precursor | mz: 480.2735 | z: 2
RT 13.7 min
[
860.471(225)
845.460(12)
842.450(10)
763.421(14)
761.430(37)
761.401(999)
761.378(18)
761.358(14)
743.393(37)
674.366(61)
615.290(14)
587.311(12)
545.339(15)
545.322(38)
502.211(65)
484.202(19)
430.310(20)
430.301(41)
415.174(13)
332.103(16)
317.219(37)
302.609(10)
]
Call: VVSEDIGIK
Assignment confidence: 50%
Other contenders: VVSEDLGIK (50%)
The I/L forms fit the peaks equally well.
Neutral mass: 958.532 Da
Peak identities, taking the likeliest candidate: [(317.219, "y3"), (430.301, "y4"), (545.322, "y5"), (674.366, "y6"), (761.401, "y7"), (860.471, "y8"), (743.393, "y7-H2O"), (842.450, "y8-H2O")]

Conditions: The sample is from Caulobacter vibrioides. The sample: material: whole cells (total protein fraction). Protein cleavage by trypsin. Analysis was carried out on timsTOF Pro.